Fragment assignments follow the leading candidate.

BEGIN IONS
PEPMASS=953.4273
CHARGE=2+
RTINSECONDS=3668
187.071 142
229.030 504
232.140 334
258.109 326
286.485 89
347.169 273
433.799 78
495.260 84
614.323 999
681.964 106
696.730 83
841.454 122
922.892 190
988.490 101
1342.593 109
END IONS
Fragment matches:
ion	m/z
b2+	187.071
y2+	232.140
b3+	258.109
y3+	347.169
y6+	614.323
y9+	841.454
y10+	988.490
Leading candidate: GEAIESDDTM(+15.99)GGIPAVN(+0.98)GR (prob. 0.90)
Modified residues: oxidation on M10 and deamidation on N17; Precursor mass error: -1.1 ppm; Bonds covered: 7 of 18; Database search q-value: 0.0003; Order not shown by the fragments: G1-E2, I4-T9, G11-I13, P14-V16, G18-R19

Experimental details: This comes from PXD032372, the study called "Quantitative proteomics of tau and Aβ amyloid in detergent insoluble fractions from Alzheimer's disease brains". Sample source (organism): Homo sapiens. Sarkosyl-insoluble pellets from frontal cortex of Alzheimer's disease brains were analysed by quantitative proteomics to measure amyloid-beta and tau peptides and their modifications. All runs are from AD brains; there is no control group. Experimental condition: material: frontal cortex; clinical group: Alzheimer's disease. For digestion, trypsin was used. Peptides were fragmented with HCD and the spectra were recorded on Orbitrap Eclipse.